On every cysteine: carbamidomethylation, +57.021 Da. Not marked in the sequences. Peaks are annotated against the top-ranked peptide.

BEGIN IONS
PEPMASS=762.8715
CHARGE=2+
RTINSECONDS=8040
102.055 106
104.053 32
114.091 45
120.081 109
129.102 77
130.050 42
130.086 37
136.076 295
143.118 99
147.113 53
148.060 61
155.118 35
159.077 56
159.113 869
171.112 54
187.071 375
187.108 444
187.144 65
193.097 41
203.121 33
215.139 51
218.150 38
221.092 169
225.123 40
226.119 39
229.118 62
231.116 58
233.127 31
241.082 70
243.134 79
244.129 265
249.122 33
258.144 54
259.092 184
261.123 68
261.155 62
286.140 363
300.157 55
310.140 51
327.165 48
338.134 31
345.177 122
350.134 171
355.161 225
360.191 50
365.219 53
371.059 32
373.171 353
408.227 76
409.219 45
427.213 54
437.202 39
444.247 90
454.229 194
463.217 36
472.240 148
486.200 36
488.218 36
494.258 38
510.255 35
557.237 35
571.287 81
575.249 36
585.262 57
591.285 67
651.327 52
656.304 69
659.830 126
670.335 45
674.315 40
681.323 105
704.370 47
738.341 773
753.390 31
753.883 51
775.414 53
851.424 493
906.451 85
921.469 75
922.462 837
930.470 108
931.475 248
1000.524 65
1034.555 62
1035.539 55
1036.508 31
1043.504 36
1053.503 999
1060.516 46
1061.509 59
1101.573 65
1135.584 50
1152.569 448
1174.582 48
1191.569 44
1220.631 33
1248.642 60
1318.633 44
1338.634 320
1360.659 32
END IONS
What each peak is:
- y1, 148.060
- y5, 681.323
- y6, 738.341
- y7, 851.424
- y8, 922.462
- y9, 1053.503
- y10, 1152.569
- y12, 1338.634
- b2, 187.108
- b3, 244.129
- b4, 373.171
- b5, 472.240
- b7, 674.315
- b10, 1000.524
- b11, 1101.573
- b12, 1248.642
- y1-H2O, 130.050
- y2-H2O, 259.092
- b3-H2O, 226.119
- b4-H2O, 355.161
- b5-H2O, 454.229
- b7-H2O, 656.304
- b13-NH3, 1360.659
- a2, 159.113
- a4, 345.177
- a5, 444.247
- internal IG-CO, 143.118
- internal GE-CO, 159.077
- internal IG, 171.112
- internal GE, 187.071
- internal VM-CO, 203.121
- internal EV, 229.118
- internal VM, 231.116
- internal TF, 249.122
- internal VGE, 286.140
- imm E, 102.055
- imm M, 104.053
- imm F, 120.081
Best match: SVGEVMAIGRTFEE (almost certain, 99%)
Chemical formula: C65H105N17O23S | Calculated mass: 1523.7290 Da | Error: -0.4 ppm | Measured neutral mass: 1523.728 Da | Order not fixed by the main ion series: S1-V2

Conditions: This sample is of Homo sapiens origin. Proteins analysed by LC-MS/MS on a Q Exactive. Experimental condition: method: Q Exactive, LC-MS/MS. The technique used to fragment the peptides was HCD.